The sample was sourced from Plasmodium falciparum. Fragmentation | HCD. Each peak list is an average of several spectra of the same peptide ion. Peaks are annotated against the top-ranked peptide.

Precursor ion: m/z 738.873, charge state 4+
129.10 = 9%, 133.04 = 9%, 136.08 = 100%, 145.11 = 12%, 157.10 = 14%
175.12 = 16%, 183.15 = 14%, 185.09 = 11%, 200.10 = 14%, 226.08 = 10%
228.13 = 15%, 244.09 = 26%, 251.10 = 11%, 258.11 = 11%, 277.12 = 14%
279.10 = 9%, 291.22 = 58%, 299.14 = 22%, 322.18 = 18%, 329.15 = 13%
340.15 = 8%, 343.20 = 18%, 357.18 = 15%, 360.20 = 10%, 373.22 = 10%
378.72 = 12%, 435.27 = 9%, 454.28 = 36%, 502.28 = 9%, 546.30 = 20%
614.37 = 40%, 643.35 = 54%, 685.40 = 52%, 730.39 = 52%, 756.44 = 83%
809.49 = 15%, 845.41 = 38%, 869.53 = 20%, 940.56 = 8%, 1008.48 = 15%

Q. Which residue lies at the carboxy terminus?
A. Arginine, R.

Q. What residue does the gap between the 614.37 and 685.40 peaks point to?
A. The two peaks differ by 71.03; this matches alanine (A), residue mass 71.04.

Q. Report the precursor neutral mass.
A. Taking the proton mass 1.00728 off the m/z and then multiplying by 4 gives 2951.463 Da.

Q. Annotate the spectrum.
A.
136.08  Imm-Y
145.11  cleaved tag
157.10  internal-SP-CO
175.12  y1
185.09  internal-SP
200.10  internal-AQ
226.08  internal-NE-H2O
228.13  internal-LN
244.09  internal-NE
251.10  internal-DY-CO
258.11  internal-EQ
279.10  internal-DY
322.18  y6²⁺
329.15  internal-AQE
357.18  internal-ELN
360.20  y3
373.22  b2
546.30  y5
614.37  b4
643.35  y6
685.40  b5
730.39  y7
756.44  b6
845.41  y8
869.53  b7
940.56  b8
1008.48  y9

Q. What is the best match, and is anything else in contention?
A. [iTRAQ4plex]-VEQIAAIAQELNELDYYDSPSVNAR
Certainty: 99%

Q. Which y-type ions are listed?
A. y1, y3, y5, y6, y7, y8 and y9.

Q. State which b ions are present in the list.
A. b2, b4, b5, b6, b7 and b8.

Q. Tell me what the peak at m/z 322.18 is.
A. m/z 322.18 represents y6²⁺, namely the last 6 residues (PSVNAR), charge 2+.